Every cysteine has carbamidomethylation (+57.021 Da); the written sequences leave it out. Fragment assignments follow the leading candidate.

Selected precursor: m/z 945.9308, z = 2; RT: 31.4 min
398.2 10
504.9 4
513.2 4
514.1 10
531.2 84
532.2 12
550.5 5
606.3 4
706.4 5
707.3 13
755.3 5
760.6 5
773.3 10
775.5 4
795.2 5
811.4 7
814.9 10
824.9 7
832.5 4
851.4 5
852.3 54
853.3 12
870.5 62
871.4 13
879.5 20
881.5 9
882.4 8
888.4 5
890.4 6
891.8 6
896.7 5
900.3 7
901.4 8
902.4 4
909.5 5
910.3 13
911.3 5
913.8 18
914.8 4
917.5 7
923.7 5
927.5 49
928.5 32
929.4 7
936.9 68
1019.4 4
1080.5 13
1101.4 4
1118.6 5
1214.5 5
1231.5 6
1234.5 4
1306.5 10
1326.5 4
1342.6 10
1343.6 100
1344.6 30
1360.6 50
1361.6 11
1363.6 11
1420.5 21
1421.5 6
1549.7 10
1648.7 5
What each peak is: y5 (531.2); y7 +LE (773.3); y8 +H (910.3); y10 +GL (1080.5); y12 +PE (1306.5); y13 +G (1363.6); y14 +G (1420.5); y15 +E (1549.7); y15^2 (775.5); y16 +V (1648.7); y16^2 (824.9); b8 (811.4); b11 +GLH (1118.6); b12 +L (1231.5); b13 +E (1360.6); b16^2 +PGN (814.9); b17^2 +E (879.5); y5-18 (513.2); y5-17 (514.1); y7-18 (755.3); b9-17 (851.4); b11-17 (1101.4); b12-17 (1214.5); b13-18 (1342.6); b13-17 (1343.6); parent-18^2 (936.9); y5 isotope (532.2); y8 isotope (911.3); b13-17 isotope (1344.6); b13 isotope (1361.6); y14 isotope (1421.5)
Top candidate: QNVEGGPEGLHLEPGNED - 99%
PTMs: none
Elemental formula: C78H119N23O32
Share of listed intensity explained: 59%
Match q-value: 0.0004
Specificity: one end was not made by the enzyme
Residues the ladder does not order: Q1-N2, P7-E8, G9-L10, P14-N16

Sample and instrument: Sample details: run type: standard; material: synthetic tryptic peptide pool. The measurements used Orbitrap Fusion ETD as the mass spectrometer and CID for fragmentation. Fragment m/z values are accurate only to about 0.5. The sample consists of synthetic peptides.